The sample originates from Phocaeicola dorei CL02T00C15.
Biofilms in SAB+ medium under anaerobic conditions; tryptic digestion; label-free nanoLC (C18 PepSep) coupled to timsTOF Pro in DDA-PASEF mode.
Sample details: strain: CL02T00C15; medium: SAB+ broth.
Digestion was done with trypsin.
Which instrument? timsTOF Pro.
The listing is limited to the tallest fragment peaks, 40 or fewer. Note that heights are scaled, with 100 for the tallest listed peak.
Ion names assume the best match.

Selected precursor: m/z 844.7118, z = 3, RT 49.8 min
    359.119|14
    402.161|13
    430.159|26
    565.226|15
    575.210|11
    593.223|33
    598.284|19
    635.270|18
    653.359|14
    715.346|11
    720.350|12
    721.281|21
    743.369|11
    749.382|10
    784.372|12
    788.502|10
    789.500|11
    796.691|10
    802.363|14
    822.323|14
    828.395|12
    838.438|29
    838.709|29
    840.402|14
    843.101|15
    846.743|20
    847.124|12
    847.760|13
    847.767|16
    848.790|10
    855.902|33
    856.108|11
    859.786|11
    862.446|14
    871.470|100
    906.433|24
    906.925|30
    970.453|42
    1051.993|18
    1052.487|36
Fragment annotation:
| m/z | ion |
|---|---|
| 635.270 | y10++ |
| 855.902 | y15++ |
| 906.433 | y16++ +T |
| 970.453 | y17++ +Q |
| 1051.993 | y18++ +Y |
| 359.119 | b4 |
| 430.159 | b5 +A |
| 593.223 | b6 +Y |
| 721.281 | b7 +Q |
| 822.323 | b8 +T |
| 575.210 | b6-H2O |
| 402.161 | a5 |
| 565.226 | a6 |
| 838.709 | prec-H2O+++ |
| 1052.487 | y18++ iso1 |
Proposed peptide: GADDAYQTGSALISFHM[+15.9949]PFNDMK
Est. probability: 70%
Other contenders: GADDAYQTGSALISFHMPFNDM[+15.9949]K, 20%
Localization is not certain.
Protein's organism: Phocaeicola dorei
Neutral mass: 2531.114 Da